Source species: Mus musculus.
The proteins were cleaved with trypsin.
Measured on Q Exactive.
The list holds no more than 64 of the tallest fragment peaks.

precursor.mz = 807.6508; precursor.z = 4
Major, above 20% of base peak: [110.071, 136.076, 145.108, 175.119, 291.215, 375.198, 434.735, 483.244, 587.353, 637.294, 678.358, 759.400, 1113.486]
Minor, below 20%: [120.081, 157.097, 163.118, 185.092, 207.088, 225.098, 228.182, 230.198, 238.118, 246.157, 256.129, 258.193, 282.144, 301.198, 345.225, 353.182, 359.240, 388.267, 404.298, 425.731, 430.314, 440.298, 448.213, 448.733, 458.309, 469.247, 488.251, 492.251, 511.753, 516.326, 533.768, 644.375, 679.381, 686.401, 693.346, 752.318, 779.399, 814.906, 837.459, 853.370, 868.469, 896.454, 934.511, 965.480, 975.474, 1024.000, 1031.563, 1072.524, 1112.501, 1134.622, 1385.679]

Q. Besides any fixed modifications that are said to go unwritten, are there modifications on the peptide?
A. Yes. Modification(s): an iTRAQ 4-plex tag on the N-terminus, an iTRAQ 4-plex tag on K18 and deamidation on N22.

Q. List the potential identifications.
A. (itraq4)-LSLEGDHSTPPSAYGSVK(itraq4)PYTN(deam)FDAER (confidence 99%)

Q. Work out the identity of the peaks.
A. 110.071: H immonium; 120.081: F immonium; 136.076: Y immonium; 145.108: intact tag; 157.097: int PS-28; 175.119: y1; 185.092: int PS; 207.088: int HS-18; 225.098: int HS; 230.198: a1; 238.118: int PSA-18; 256.129: int PSA; 258.193: b1; 282.144: int PPS; 345.225: b2; 353.182: int PPSA; 375.198: y3; 430.314: a3; 440.298: b3-18; 448.733: b7^2+; 458.309: b3; 483.244: b8-18^2+; 492.251: b8^2+; 516.326: int GSVK(itraq4); 533.768: b9-18^2+; 587.353: b4; 637.294: y5; 644.375: b5; 693.346: y10^2+; 752.318: y6; 759.400: b6; 814.906: y13^2+; 853.370: y7; 868.469: a7; 896.454: b7; 965.480: b8-18; 975.474: y16^2+; 1024.000: y17^2+; 1072.524: y18^2+; 1113.486: y9; 1385.679: y10

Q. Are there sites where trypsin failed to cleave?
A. Missed cleavages: none.

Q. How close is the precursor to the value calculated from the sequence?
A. The m/z should be 807.6488 in theory, so the error is +2.4 ppm.

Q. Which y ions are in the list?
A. y1, y3, y5, y6, y7, y9, y10, y13, y16, y17 and y18.